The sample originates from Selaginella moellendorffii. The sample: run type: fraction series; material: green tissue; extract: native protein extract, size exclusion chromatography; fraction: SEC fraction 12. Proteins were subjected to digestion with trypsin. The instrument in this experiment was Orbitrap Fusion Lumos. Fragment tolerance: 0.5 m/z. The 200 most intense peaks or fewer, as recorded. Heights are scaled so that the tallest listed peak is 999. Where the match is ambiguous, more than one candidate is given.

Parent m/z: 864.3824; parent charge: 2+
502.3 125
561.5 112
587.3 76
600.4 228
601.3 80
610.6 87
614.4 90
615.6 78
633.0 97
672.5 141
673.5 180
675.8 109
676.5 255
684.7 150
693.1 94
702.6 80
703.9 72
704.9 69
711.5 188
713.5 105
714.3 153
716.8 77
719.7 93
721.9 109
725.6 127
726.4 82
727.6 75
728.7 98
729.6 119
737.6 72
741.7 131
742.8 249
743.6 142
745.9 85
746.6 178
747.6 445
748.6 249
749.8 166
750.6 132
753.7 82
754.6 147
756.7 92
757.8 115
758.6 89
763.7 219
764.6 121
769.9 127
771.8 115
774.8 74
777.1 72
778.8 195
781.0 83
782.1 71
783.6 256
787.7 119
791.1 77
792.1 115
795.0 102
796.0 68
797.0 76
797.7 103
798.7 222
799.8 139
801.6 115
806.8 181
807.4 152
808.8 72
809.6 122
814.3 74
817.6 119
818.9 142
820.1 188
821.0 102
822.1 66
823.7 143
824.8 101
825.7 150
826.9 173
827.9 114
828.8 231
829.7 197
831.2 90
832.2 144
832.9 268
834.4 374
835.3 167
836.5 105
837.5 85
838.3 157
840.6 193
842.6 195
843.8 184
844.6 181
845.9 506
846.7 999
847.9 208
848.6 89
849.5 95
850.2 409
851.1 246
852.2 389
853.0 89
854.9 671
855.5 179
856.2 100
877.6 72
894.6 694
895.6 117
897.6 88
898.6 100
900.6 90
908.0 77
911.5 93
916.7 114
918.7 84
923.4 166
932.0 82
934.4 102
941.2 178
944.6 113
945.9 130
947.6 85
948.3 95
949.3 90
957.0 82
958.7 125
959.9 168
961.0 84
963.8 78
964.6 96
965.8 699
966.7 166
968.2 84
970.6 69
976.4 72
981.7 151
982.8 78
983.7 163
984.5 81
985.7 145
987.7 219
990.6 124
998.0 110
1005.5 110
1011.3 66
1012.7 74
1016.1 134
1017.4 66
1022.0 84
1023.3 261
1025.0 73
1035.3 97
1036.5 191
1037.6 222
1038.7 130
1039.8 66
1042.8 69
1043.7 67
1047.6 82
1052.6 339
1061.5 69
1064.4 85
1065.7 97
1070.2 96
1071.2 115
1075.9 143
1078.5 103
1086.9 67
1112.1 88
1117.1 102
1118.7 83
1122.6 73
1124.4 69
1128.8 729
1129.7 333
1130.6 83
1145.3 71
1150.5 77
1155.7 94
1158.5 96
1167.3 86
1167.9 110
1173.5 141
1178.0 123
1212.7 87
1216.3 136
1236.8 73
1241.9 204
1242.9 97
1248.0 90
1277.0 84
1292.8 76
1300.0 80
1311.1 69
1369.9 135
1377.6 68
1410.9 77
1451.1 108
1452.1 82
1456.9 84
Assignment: DENQLYAFADDSSPR (0.99)
Modifications: none
Chemical formula: C73H106N20O29
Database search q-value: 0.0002
Observed mass: 1726.750 Da
Order not shown by the fragments: D1-Q4, D11-S13, P14-R15
What each peak is:
561.5	y5
676.5	y6
747.6	y7
894.6	y8
965.8	y9
1128.8	y10
1241.9	y11
600.4	b5
763.7	b6
834.4	b7
981.7	b8
1052.6	b9
1456.9	b13
877.6	y8-NH3
746.6	b6-NH3
963.8	b8-H2O
1369.9	y12 or b12
854.9	precursor-H2O^2+
601.3	b5 M+1
748.6	y7 M+1
764.6	b6 M+1
835.3	b7 M+1
895.6	y8 M+1
966.7	y9 M+1
982.8	b8 M+1
1129.7	y10 M+1
1242.9	y11 M+1